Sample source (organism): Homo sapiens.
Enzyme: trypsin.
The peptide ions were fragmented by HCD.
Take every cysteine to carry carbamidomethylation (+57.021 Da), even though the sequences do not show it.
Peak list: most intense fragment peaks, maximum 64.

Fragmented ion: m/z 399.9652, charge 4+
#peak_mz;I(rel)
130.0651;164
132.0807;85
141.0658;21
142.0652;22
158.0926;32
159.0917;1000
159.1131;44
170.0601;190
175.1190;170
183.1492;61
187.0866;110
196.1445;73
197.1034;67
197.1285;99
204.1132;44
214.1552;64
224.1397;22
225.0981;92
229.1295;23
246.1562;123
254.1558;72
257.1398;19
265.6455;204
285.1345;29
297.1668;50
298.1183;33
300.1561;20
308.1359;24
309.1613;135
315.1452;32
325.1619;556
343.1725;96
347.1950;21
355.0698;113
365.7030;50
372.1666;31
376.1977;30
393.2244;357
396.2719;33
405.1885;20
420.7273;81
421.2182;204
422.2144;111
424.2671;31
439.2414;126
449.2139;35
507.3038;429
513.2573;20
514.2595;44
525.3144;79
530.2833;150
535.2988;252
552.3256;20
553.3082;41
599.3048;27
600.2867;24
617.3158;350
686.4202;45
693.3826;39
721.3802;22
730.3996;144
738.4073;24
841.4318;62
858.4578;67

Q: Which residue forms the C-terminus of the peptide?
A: Arginine, symbol R.

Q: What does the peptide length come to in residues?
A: It contains 13 residues.

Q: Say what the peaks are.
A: 158.0926 = y1-NH3 | 159.0917 = imm(W) | 175.1190 = y1 | 197.1034 = internal SH-CO | 225.0981 = internal SH | 229.1295 = y2-NH3 | 246.1562 = y2 | 257.1398 = internal HF-CO | 265.6455 = y4^2 | 285.1345 = internal HF | 300.1561 = y5-H2O^2 | 309.1613 = y5^2 | 315.1452 = internal WQ | 325.1619 = b3-H2O | 343.1725 = b3 | 365.7030 = y6^2 | 372.1666 = internal SHF | 376.1977 = y3-NH3 | 393.2244 = y3 | 420.7273 = y7-H2O^2 | 421.2182 = y7-NH3^2 | 422.2144 = b4-H2O | 424.2671 = internal GRPI | 513.2573 = y4-NH3 | 514.2595 = y8-NH3^2 | 525.3144 = a5 | 530.2833 = y4 | 535.2988 = b5-H2O | 553.3082 = b5 | 599.3048 = y5-H2O | 600.2867 = y5-NH3 | 617.3158 = y5 | 721.3802 = b6-H2O | 730.3996 = y6 | 841.4318 = y7-NH3 | 858.4578 = y7

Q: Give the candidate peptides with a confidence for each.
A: EGRPIWQLSHFAR
Est. probability: 0.99
Other contenders: none close

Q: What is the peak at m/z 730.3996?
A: Assignment for m/z 730.3996: y6, i.e. the last 6 residues (LSHFAR), charge 1+.

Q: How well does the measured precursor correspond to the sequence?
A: Taking 399.9653 as the calculated m/z, the error equals -0.2 ppm.

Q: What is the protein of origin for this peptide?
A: 3-hydroxy-3-methylglutaryl-coenzyme A reductase (HMGCR, P04035), residues 228 to 240.